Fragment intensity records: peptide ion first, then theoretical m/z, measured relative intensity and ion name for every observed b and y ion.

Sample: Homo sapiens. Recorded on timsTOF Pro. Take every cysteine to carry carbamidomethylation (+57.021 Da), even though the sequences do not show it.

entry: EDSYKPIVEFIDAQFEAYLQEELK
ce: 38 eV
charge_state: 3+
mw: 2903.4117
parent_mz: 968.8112
peak_list:
  - mz: 389.239
    intensity: 647
    ann: "y3"
  - mz: 518.282
    intensity: 698
    ann: "y4"
  - mz: 531.261
    intensity: 269
    ann: "b9²⁺"
  - mz: 604.795
    intensity: 653
    ann: "b10²⁺"
  - mz: 646.341
    intensity: 551
    ann: "y5"
  - mz: 661.337
    intensity: 474
    ann: "b11²⁺"
  - mz: 699.351
    intensity: 359
    ann: "y11²⁺"
  - mz: 718.851
    intensity: 999
    ann: "b12²⁺"
  - mz: 754.369
    intensity: 500
    ann: "b13²⁺"
  - mz: 759.425
    intensity: 480
    ann: "y6"
  - mz: 818.399
    intensity: 512
    ann: "b14²⁺"
  - mz: 833.404
    intensity: 333
    ann: "b7"
  - mz: 891.933
    intensity: 391
    ann: "b15²⁺"
  - mz: 922.459
    intensity: 577
    ann: "y15²⁺"
  - mz: 922.488
    intensity: 442
    ann: "y7"
  - mz: 932.472
    intensity: 352
    ann: "b8"
  - mz: 956.454
    intensity: 307
    ann: "b16²⁺"
  - mz: 991.973
    intensity: 359
    ann: "b17²⁺"
  - mz: 993.525
    intensity: 468
    ann: "y8"
  - mz: 1061.515
    intensity: 493
    ann: "b9"
  - mz: 1122.568
    intensity: 647
    ann: "y9"
  - mz: 1258.597
    intensity: 608
    ann: "b21²⁺"
  - mz: 1269.636
    intensity: 711
    ann: "y10"
  - mz: 1323.118
    intensity: 365
    ann: "b22²⁺"
  - mz: 1379.660
    intensity: 577
    ann: "b23²⁺"

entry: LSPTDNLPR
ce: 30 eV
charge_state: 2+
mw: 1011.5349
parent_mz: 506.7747
peak_list:
  - mz: 272.172
    intensity: 397
    ann: "y2"
  - mz: 385.256
    intensity: 94
    ann: "y3"
  - mz: 499.299
    intensity: 441
    ann: "y4"
  - mz: 614.326
    intensity: 558
    ann: "y5"
  - mz: 715.373
    intensity: 846
    ann: "y6"
  - mz: 812.426
    intensity: 999
    ann: "y7"
  - mz: 899.458
    intensity: 225
    ann: "y8"

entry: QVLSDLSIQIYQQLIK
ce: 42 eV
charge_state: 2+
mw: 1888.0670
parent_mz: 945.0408
peak_list:
  - mz: 260.197
    intensity: 563
    ann: "y2"
  - mz: 341.218
    intensity: 650
    ann: "b3"
  - mz: 428.250
    intensity: 674
    ann: "b4"
  - mz: 501.340
    intensity: 999
    ann: "y4"
  - mz: 543.277
    intensity: 87
    ann: "b5"
  - mz: 629.398
    intensity: 769
    ann: "y5"
  - mz: 656.361
    intensity: 666
    ann: "b6"
  - mz: 743.393
    intensity: 555
    ann: "b7"
  - mz: 792.461
    intensity: 634
    ann: "y6"
  - mz: 856.477
    intensity: 285
    ann: "b8"
  - mz: 905.545
    intensity: 595
    ann: "y7"
  - mz: 984.536
    intensity: 619
    ann: "b9"
  - mz: 1033.604
    intensity: 674
    ann: "y8"
  - mz: 1146.688
    intensity: 491
    ann: "y9"
  - mz: 1233.720
    intensity: 809
    ann: "y10"
  - mz: 1260.683
    intensity: 373
    ann: "b11"
  - mz: 1346.804
    intensity: 682
    ann: "y11"
  - mz: 1388.742
    intensity: 198
    ann: "b12"
  - mz: 1461.831
    intensity: 626
    ann: "y12"

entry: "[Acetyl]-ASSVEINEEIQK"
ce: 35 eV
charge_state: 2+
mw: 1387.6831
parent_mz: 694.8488
peak_list:
  - mz: 201.087
    intensity: 89
    ann: "b2"
  - mz: 387.187
    intensity: 114
    ann: "b4"
  - mz: 516.230
    intensity: 152
    ann: "b5"
  - mz: 629.314
    intensity: 126
    ann: "b6"
  - mz: 743.357
    intensity: 24
    ann: "b7"
  - mz: 760.384
    intensity: 820
    ann: "y6"
  - mz: 873.468
    intensity: 999
    ann: "y7"
  - mz: 1188.611
    intensity: 174
    ann: "y10"

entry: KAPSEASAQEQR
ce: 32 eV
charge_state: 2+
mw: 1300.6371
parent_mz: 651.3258
peak_list:
  - mz: 432.220
    intensity: 586
    ann: "y3"
  - mz: 560.279
    intensity: 500
    ann: "y4"
  - mz: 631.316
    intensity: 855
    ann: "y5"
  - mz: 718.348
    intensity: 567
    ann: "y6"
  - mz: 789.385
    intensity: 778
    ann: "y7"
  - mz: 918.428
    intensity: 999
    ann: "y8"
  - mz: 1005.460
    intensity: 826
    ann: "y9"
  - mz: 1102.512
    intensity: 730
    ann: "y10"
  - mz: 1173.549
    intensity: 86
    ann: "y11"

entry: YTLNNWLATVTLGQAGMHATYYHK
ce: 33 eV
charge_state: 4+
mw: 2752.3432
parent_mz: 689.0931
peak_list:
  - mz: 265.118
    intensity: 684
    ann: "b2"
  - mz: 284.172
    intensity: 807
    ann: "y2"
  - mz: 606.288
    intensity: 599
    ann: "b5"
  - mz: 610.298
    intensity: 438
    ann: "y4"
  - mz: 682.314
    intensity: 999
    ann: "y12²⁺"
  - mz: 738.856
    intensity: 85
    ann: "y13²⁺"
  - mz: 782.383
    intensity: 561
    ann: "y6"
  - mz: 789.380
    intensity: 407
    ann: "y14²⁺"
  - mz: 792.367
    intensity: 645
    ann: "b6"
  - mz: 889.438
    intensity: 676
    ann: "y16²⁺"
  - mz: 905.452
    intensity: 446
    ann: "b7"
  - mz: 919.442
    intensity: 830
    ann: "y7"
  - mz: 924.957
    intensity: 599
    ann: "y17²⁺"
  - mz: 1050.483
    intensity: 738
    ann: "y8"
  - mz: 1107.504
    intensity: 561
    ann: "y9"
  - mz: 1178.541
    intensity: 369
    ann: "y10"
  - mz: 1277.652
    intensity: 330
    ann: "b11"
  - mz: 1295.647
    intensity: 207
    ann: "y23²⁺"

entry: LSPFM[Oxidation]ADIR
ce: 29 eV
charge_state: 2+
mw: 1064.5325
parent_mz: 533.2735
peak_list:
  - mz: 288.203
    intensity: 707
    ann: "y2"
  - mz: 403.230
    intensity: 752
    ann: "y3"
  - mz: 474.267
    intensity: 884
    ann: "y4"
  - mz: 621.302
    intensity: 999
    ann: "y5"
  - mz: 663.317
    intensity: 548
    ann: "b6"
  - mz: 768.371
    intensity: 539
    ann: "y6"
  - mz: 865.424
    intensity: 796
    ann: "y7"
  - mz: 952.456
    intensity: 460
    ann: "y8"

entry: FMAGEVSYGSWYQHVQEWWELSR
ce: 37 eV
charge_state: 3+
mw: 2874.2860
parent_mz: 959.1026
peak_list:
  - mz: 350.153
    intensity: 663
    ann: "b3"
  - mz: 536.217
    intensity: 492
    ann: "b5"
  - mz: 635.286
    intensity: 522
    ann: "b6"
  - mz: 690.357
    intensity: 641
    ann: "y5"
  - mz: 749.365
    intensity: 716
    ann: "y11²⁺"
  - mz: 876.436
    intensity: 455
    ann: "y6"
  - mz: 885.381
    intensity: 440
    ann: "b8"
  - mz: 967.453
    intensity: 999
    ann: "y14²⁺"
  - mz: 995.963
    intensity: 209
    ann: "y15²⁺"
  - mz: 1077.495
    intensity: 820
    ann: "y16²⁺"
  - mz: 1121.011
    intensity: 663
    ann: "y17²⁺"
  - mz: 1170.545
    intensity: 343
    ann: "y18²⁺"
  - mz: 1186.515
    intensity: 663
    ann: "b19²⁺"
  - mz: 1235.067
    intensity: 865
    ann: "y19²⁺"
  - mz: 1263.577
    intensity: 768
    ann: "y20²⁺"
  - mz: 1299.096
    intensity: 775
    ann: "y21²⁺"

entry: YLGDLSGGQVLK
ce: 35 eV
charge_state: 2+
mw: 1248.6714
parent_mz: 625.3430
peak_list:
  - mz: 334.176
    intensity: 444
    ann: "b3"
  - mz: 359.265
    intensity: 370
    ann: "y3"
  - mz: 449.203
    intensity: 351
    ann: "b4"
  - mz: 544.345
    intensity: 416
    ann: "y5"
  - mz: 601.367
    intensity: 296
    ann: "y6"
  - mz: 688.399
    intensity: 999
    ann: "y7"
  - mz: 801.483
    intensity: 486
    ann: "y8"
  - mz: 916.510
    intensity: 282
    ann: "y9"
  - mz: 973.531
    intensity: 846
    ann: "y10"
  - mz: 990.489
    intensity: 106
    ann: "b10"
  - mz: 1086.615
    intensity: 245
    ann: "y11"

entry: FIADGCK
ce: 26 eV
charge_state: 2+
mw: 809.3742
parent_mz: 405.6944
peak_list:
  - mz: 307.143
    intensity: 832
    ann: "y2"
  - mz: 364.165
    intensity: 999
    ann: "y3"
  - mz: 447.224
    intensity: 466
    ann: "b4"
  - mz: 479.192
    intensity: 110
    ann: "y4"
  - mz: 550.229
    intensity: 633
    ann: "y5"
  - mz: 663.313
    intensity: 403
    ann: "y6"

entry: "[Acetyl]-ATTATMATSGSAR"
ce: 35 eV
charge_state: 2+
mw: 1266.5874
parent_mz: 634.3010
peak_list:
  - mz: 316.150
    intensity: 153
    ann: "b3"
  - mz: 387.187
    intensity: 453
    ann: "b4"
  - mz: 390.210
    intensity: 286
    ann: "y4"
  - mz: 477.242
    intensity: 201
    ann: "y5"
  - mz: 488.235
    intensity: 352
    ann: "b5"
  - mz: 578.289
    intensity: 809
    ann: "y6"
  - mz: 619.276
    intensity: 160
    ann: "b6"
  - mz: 649.326
    intensity: 777
    ann: "y7"
  - mz: 690.313
    intensity: 66
    ann: "b7"
  - mz: 780.367
    intensity: 683
    ann: "y8"
  - mz: 881.415
    intensity: 999
    ann: "y9"
  - mz: 952.452
    intensity: 283
    ann: "y10"
  - mz: 1053.499
    intensity: 421
    ann: "y11"
  - mz: 1154.547
    intensity: 158
    ann: "y12"

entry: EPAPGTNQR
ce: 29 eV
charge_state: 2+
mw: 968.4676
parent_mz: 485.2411
peak_list:
  - mz: 395.193
    intensity: 559
    ann: "b4"
  - mz: 417.220
    intensity: 731
    ann: "y3"
  - mz: 518.268
    intensity: 619
    ann: "y4"
  - mz: 575.290
    intensity: 865
    ann: "y5"
  - mz: 672.342
    intensity: 999
    ann: "y6"
  - mz: 743.379
    intensity: 753
    ann: "y7"
  - mz: 840.432
    intensity: 455
    ann: "y8"

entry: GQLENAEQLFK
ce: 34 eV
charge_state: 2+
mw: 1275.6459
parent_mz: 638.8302
peak_list:
  - mz: 294.181
    intensity: 253
    ann: "y2"
  - mz: 407.265
    intensity: 293
    ann: "y3"
  - mz: 535.324
    intensity: 289
    ann: "y4"
  - mz: 613.294
    intensity: 445
    ann: "b6"
  - mz: 664.366
    intensity: 357
    ann: "y5"
  - mz: 735.404
    intensity: 229
    ann: "y6"
  - mz: 849.446
    intensity: 305
    ann: "y7"
  - mz: 978.489
    intensity: 305
    ann: "y8"
  - mz: 1091.573
    intensity: 999
    ann: "y9"

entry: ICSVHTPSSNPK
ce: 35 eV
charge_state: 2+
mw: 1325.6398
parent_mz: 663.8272
peak_list:
  - mz: 244.166
    intensity: 844
    ann: "y2"
  - mz: 274.122
    intensity: 390
    ann: "b2"
  - mz: 460.222
    intensity: 375
    ann: "b4"
  - mz: 597.281
    intensity: 295
    ann: "b5"
  - mz: 629.325
    intensity: 999
    ann: "y6"
  - mz: 698.329
    intensity: 445
    ann: "b6"
  - mz: 730.373
    intensity: 425
    ann: "y7"
  - mz: 867.432
    intensity: 475
    ann: "y8"
  - mz: 882.414
    intensity: 475
    ann: "b8"
  - mz: 1053.532
    intensity: 235
    ann: "y10"
  - mz: 1213.563
    intensity: 380
    ann: "y11"